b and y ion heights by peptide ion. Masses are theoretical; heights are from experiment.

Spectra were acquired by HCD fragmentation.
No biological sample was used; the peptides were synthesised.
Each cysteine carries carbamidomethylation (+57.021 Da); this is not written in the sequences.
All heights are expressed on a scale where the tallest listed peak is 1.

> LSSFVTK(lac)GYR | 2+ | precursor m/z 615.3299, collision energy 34
m/z 175.1190 intensidad 0.146 "y1", m/z 201.1234 intensidad 0.187 "b2", m/z 288.1554 intensidad 0.034 "b3", m/z 338.1823 intensidad 0.040 "y2", m/z 348.6874 intensidad 0.037 "y5(2+)",
m/z 395.2037 intensidad 0.263 "y3", m/z 398.2216 intensidad 0.031 "y6(2+)", m/z 435.2238 intensidad 0.025 "b4", m/z 471.7558 intensidad 0.011 "y7(2+)", m/z 534.2922 intensidad 0.012 "b5",
m/z 595.3198 intensidad 0.219 "y4", m/z 635.3399 intensidad 0.006 "b6", m/z 696.3675 intensidad 1.000 "y5", m/z 795.4359 intensidad 0.736 "y6", m/z 942.5043 intensidad 0.354 "y7",
m/z 1029.5364 intensidad 0.707 "y8", m/z 1116.5684 intensidad 0.490 "y9"

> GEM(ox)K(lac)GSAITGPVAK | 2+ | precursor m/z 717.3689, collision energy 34
m/z 147.1128 intensidad 0.154 "y1", m/z 187.0713 intensidad 0.135 "b2", m/z 218.1499 intensidad 0.202 "y2", m/z 334.1067 intensidad 0.275 "b3", m/z 414.2711 intensidad 0.256 "y4",
m/z 471.2926 intensidad 0.441 "y5", m/z 534.2228 intensidad 0.059 "b4", m/z 572.3402 intensidad 0.555 "y6", m/z 624.3369 intensidad 0.050 "y12(2+)", m/z 685.4243 intensidad 0.157 "y7",
m/z 756.4614 intensidad 0.186 "y8", m/z 843.4935 intensidad 0.280 "y9", m/z 900.5149 intensidad 1.000 "y10", m/z 1100.6310 intensidad 0.312 "y11"

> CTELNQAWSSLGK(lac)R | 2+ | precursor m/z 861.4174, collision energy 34
m/z 175.1190 intensidad 0.367 "y1", m/z 375.2350 intensidad 0.059 "y2", m/z 432.2565 intensidad 0.323 "y3", m/z 545.3406 intensidad 0.136 "y4", m/z 632.3726 intensidad 0.281 "y5",
m/z 719.4046 intensidad 0.741 "y6", m/z 905.4839 intensidad 1.000 "y7", m/z 976.5211 intensidad 0.792 "y8", m/z 1104.5796 intensidad 0.517 "y9", m/z 1218.6226 intensidad 0.821 "y10",
m/z 1331.7067 intensidad 0.298 "y11", m/z 1460.7493 intensidad 0.172 "y12"

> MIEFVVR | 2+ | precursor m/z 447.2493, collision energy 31
m/z 175.1190 intensidad 0.139 "y1", m/z 245.1318 intensidad 0.172 "b2", m/z 260.6657 intensidad 0.004 "y4(2+)", m/z 274.1874 intensidad 0.058 "y2", m/z 325.1870 intensidad 0.004 "y5(2+)",
m/z 373.2558 intensidad 0.068 "y3", m/z 374.1744 intensidad 0.032 "b3", m/z 381.7291 intensidad 0.007 "y6(2+)", m/z 520.3242 intensidad 0.274 "y4", m/z 521.2429 intensidad 0.001 "b4",
m/z 620.3112 intensidad 0.001 "b5", m/z 649.3668 intensidad 1.000 "y5", m/z 719.3796 intensidad 0.001 "b6", m/z 762.4509 intensidad 0.239 "y6"

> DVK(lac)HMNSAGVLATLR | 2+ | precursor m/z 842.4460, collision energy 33
m/z 175.1190 intensidad 0.929 "y1", m/z 215.1026 intensidad 0.137 "b2", m/z 288.2030 intensidad 0.152 "y2", m/z 389.2507 intensidad 0.097 "y3", m/z 415.2187 intensidad 0.402 "b3",
m/z 460.2878 intensidad 0.118 "y4", m/z 552.2776 intensidad 0.457 "b4", m/z 573.3719 intensidad 0.174 "y5", m/z 635.3403 intensidad 0.347 "y12(2+)", m/z 683.3181 intensidad 0.159 "b5",
m/z 729.4617 intensidad 0.297 "y7", m/z 800.4988 intensidad 0.138 "y8", m/z 887.5309 intensidad 0.360 "y9", m/z 1001.5738 intensidad 1.000 "y10", m/z 1132.6143 intensidad 0.785 "y11",
m/z 1269.6732 intensidad 0.375 "y12"

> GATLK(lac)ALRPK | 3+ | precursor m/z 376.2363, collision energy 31
m/z 129.0659 intensidad 0.757 "b2", m/z 147.1128 intensidad 0.431 "y1", m/z 200.6370 intensidad 0.015 "y3(2+)", m/z 230.1135 intensidad 0.126 "b3", m/z 244.1656 intensidad 0.431 "y2",
m/z 257.1790 intensidad 0.056 "y4(2+)", m/z 272.1605 intensidad 0.205 "b5(2+)", m/z 292.6976 intensidad 0.139 "y5(2+)", m/z 392.7556 intensidad 1.000 "y6(2+)", m/z 400.2667 intensidad 0.408 "y3",
m/z 442.2716 intensidad 0.037 "b8(2+)", m/z 449.2976 intensidad 0.615 "y7(2+)", m/z 490.7980 intensidad 0.245 "b9(2+)", m/z 499.8215 intensidad 0.982 "y8(2+)", m/z 513.3508 intensidad 0.480 "y4",
m/z 543.3137 intensidad 0.026 "b5", m/z 584.3879 intensidad 0.937 "y5", m/z 784.5040 intensidad 0.770 "y6", m/z 897.5880 intensidad 0.069 "y7"

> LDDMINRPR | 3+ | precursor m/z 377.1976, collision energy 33
m/z 175.1190 intensidad 1.000 "y1", m/z 214.6400 intensidad 0.018 "y3(2+)", m/z 229.1183 intensidad 0.046 "b2", m/z 271.6615 intensidad 0.056 "y4(2+)", m/z 272.1717 intensidad 0.306 "y2",
m/z 328.2036 intensidad 0.112 "y5(2+)", m/z 344.1452 intensidad 0.014 "b3", m/z 393.7238 intensidad 0.978 "y6(2+)", m/z 451.2373 intensidad 0.621 "y7(2+)", m/z 475.1857 intensidad 0.017 "b4",
m/z 478.2369 intensidad 0.030 "b8(2+)", m/z 508.7507 intensidad 0.700 "y8(2+)", m/z 542.3157 intensidad 0.142 "y4", m/z 655.3998 intensidad 0.086 "y5", m/z 786.4403 intensidad 0.021 "y6"

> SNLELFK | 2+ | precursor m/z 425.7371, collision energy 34
m/z 147.1128 intensidad 1.000 "y1", m/z 202.0822 intensidad 0.671 "b2", m/z 294.1812 intensidad 0.918 "y2", m/z 407.2653 intensidad 0.609 "y3", m/z 536.3079 intensidad 0.216 "y4",
m/z 763.4349 intensidad 0.147 "y6"

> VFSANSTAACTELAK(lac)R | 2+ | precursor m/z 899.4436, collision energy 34
m/z 175.1190 intensidad 0.448 "y1", m/z 247.1441 intensidad 0.158 "b2", m/z 334.1761 intensidad 0.094 "b3", m/z 375.2350 intensidad 0.077 "y2", m/z 446.2722 intensidad 0.115 "y3",
m/z 559.3562 intensidad 0.097 "y4", m/z 688.3988 intensidad 0.043 "y5", m/z 789.4465 intensidad 0.115 "y6", m/z 1020.5143 intensidad 1.000 "y8"